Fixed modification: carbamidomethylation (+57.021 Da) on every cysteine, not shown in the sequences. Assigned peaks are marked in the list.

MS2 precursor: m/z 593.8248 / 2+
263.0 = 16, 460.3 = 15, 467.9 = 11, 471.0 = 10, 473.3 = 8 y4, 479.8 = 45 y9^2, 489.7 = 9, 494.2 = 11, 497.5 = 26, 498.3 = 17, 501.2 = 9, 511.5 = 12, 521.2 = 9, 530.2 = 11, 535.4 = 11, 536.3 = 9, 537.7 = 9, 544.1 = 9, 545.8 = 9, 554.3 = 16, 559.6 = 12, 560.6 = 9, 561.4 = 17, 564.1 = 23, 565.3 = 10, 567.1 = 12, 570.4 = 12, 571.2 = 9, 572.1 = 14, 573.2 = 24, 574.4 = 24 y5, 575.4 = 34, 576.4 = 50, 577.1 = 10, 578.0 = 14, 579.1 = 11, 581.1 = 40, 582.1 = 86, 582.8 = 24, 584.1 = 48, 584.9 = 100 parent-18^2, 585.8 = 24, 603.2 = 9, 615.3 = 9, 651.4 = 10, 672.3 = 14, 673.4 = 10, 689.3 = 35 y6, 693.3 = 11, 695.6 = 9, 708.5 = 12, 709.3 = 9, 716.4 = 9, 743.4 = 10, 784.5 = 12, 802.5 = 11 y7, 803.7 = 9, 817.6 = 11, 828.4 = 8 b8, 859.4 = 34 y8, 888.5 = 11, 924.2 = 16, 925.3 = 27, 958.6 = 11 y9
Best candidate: IDVGLDTNAIR, probability 99%
Elemental formula: C50H87N15O18; Calculated monoisotopic mass: 1185.6354 Da; Mass error: -0.3 ppm; Explained intensity: 23%; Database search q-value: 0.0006; Neutral mass: 1185.635 Da

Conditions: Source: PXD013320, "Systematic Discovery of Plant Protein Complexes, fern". In terms of species, the sample is from Ceratopteris richardii. Sample details: run type: fraction series; material: frond extract; extract: native extract, size exclusion chromatography. Protease for the digest: trypsin. Which instrument? Orbitrap Fusion. Low-resolution MS/MS; allow 0.5 m/z on fragment masses.